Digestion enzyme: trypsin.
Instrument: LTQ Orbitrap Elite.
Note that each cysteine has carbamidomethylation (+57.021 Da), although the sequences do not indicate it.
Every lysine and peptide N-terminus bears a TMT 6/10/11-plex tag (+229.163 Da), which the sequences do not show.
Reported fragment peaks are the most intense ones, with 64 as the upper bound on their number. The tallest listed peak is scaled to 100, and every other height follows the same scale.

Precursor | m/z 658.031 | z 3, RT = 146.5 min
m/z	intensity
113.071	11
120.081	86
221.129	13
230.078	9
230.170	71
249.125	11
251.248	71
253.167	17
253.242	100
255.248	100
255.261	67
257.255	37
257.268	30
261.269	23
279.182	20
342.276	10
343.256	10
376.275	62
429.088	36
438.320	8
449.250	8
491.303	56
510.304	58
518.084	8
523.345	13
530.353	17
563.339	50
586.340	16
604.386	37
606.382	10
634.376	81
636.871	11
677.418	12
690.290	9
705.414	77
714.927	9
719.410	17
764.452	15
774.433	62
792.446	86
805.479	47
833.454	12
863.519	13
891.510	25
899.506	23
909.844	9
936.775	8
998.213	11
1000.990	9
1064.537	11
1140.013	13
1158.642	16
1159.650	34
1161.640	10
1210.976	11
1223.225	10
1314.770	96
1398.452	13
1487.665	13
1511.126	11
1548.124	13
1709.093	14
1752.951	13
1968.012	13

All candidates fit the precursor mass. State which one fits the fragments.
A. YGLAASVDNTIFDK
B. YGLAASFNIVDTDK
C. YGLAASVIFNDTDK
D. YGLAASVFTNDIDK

D: YGLAASVFTNDIDK. Matched b and y ions stand at 7 for A, 6 for B, 7 for C and 10 for D.

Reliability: 99%
Fragment matches: immonium F = 120.081; whole tag = 230.170; y1 = 376.275; y2 = 491.303; b3 = 563.339; y3 = 604.386; a4 = 606.382; b4 = 634.376; a5 = 677.418; b5 = 705.414; y4 = 719.410; a6 = 764.452; b6-H2O = 774.433; b6 = 792.446; y5 = 833.454; a7 = 863.519; b7 = 891.510; y7-NH3 = 1064.537